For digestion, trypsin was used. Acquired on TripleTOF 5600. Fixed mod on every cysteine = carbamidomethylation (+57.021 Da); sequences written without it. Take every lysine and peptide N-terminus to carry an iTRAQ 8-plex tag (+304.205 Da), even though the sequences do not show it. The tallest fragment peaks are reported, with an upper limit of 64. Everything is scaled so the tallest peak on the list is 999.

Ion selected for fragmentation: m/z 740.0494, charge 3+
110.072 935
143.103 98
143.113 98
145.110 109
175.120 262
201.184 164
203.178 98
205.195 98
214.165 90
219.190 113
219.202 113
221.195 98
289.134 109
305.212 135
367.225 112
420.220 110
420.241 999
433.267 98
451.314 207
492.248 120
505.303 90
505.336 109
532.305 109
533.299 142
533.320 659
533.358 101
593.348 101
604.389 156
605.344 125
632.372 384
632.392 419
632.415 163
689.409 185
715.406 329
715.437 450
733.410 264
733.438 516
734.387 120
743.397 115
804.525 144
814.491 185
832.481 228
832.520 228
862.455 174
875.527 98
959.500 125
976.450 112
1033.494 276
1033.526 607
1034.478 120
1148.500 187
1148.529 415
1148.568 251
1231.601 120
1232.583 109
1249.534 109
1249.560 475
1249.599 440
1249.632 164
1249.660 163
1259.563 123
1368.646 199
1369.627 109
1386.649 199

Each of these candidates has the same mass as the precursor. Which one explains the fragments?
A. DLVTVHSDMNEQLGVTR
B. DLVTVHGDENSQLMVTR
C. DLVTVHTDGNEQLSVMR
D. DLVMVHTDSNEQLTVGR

Candidate C, DLVTVHTDGNEQLSVMR.

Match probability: 0.99
Assigned peaks:
110.072	immonium H
175.120	y1
289.134	y2-NH3
305.212	tag ion
420.241	b1
505.336	a2
533.320	b2
604.389	a3
605.344	y5
632.392	b3
715.406	y6-H2O
715.437	b4-H2O
733.410	y6
733.438	b4
734.387	parent-NH3+++
814.491	b5-H2O
832.520	b5
862.455	y7
1033.494	y9
1148.529	y10
1249.599	y11
1368.646	y12-H2O
1369.627	y12-NH3
1386.649	y12